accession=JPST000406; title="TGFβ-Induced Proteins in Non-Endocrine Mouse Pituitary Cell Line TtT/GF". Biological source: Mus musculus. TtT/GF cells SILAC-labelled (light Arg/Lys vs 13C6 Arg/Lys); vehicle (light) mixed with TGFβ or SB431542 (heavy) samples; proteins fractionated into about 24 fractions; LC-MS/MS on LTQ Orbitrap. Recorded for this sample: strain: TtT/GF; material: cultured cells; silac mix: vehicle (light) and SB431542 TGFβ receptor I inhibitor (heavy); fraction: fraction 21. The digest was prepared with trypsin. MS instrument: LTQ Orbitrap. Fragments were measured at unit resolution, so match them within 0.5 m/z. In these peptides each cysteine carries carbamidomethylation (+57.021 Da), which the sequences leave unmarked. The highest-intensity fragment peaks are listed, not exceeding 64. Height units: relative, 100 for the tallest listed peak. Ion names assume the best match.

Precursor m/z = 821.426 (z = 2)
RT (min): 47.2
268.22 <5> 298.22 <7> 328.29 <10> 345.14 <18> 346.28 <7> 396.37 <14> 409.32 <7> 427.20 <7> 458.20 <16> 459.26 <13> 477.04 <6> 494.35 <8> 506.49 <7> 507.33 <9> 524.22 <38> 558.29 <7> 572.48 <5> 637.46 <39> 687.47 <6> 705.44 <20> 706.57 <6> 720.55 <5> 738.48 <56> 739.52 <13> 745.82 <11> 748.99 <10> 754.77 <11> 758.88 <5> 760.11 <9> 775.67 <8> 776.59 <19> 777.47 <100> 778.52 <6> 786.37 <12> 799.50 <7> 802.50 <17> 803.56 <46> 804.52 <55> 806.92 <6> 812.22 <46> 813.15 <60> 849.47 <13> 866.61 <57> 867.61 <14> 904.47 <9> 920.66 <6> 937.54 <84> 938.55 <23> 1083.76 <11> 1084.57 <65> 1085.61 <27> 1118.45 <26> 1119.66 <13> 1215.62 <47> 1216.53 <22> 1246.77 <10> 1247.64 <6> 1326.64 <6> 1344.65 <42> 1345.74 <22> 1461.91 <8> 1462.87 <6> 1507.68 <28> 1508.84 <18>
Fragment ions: 268.22 -> y2, 298.22 -> b2, 396.37 -> y3, 409.32 -> b3-18, 427.20 -> b3, 507.33 -> y4-17, 524.22 -> y4, 558.29 -> b4, 637.46 -> y5, 687.47 -> b5-18, 705.44 -> b5, 706.57 -> b5+i, 720.55 -> y6-18, 738.48 -> y6, 739.52 -> y6+i, 754.77 -> y12^2, 776.59 -> b6, 812.22 -> parent-18^2, 849.47 -> y7-17, 866.61 -> y7, 867.61 -> y7+i, 904.47 -> b7, 920.66 -> y8-17, 937.54 -> y8, 938.55 -> y8+i, 1084.57 -> y9, 1085.61 -> y9+i, 1118.45 -> b9, 1215.62 -> y10, 1216.53 -> y10+i, 1246.77 -> b10, 1247.64 -> b10+i, 1326.64 -> y11-18, 1344.65 -> y11, 1345.74 -> y11+i, 1461.91 -> b12, 1462.87 -> b12+i, 1507.68 -> y12, 1508.84 -> y12+i
Peptide matches:
* K[+6.0201]YEMFAQTLQQSR[+6.0201]	0.99
Molecular formula: C59[13C]12H112N20O22S | Monoisotopic mass: 1640.8383 Da | Explained intensity: 65% | Bond coverage: 12 of 12 | Protein match: Transitional endoplasmic reticulum ATPase (Vcp, Q01853) | Protein positions: 754-766 | Observed mass: 1640.837 Da | Order not shown by the fragments: none